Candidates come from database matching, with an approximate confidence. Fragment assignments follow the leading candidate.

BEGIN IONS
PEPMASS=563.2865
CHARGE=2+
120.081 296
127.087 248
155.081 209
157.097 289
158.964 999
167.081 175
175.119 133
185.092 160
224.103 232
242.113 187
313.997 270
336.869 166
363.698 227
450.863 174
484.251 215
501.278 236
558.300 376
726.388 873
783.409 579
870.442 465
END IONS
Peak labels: 127.087 (int GP-CO) | 155.081 (int GP) | 157.097 (int PS-CO) | 167.081 (int PS-H2O) | 175.119 (y1) | 185.092 (int PS) | 224.103 (int GPS-H2O) | 242.113 (int GPS) | 363.698 (y8^2+) | 484.251 (y11^2+) | 501.278 (y5) | 558.300 (y6) | 726.388 (y8) | 783.409 (y9) | 870.442 (y10)
Best candidate: TGPSGPAGPTGAR (prob. 99%)
Modifications: none
Molecular formula: C46H76N16O17
Monoisotopic mass: 1124.5574 Da
Precursor error: +0.9 ppm
Cleavages seen: 7 of 12
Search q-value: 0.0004
Organism: Rattus norvegicus
Precursor neutral mass: 1124.558 Da
Peptide ends: one end was not made by the enzyme

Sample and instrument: The origin of the sample is Rattus norvegicus. Conditions of this sample: method: nanoLC-MS/MS, data-dependent acquisition, label-free. The protease used was trypsin.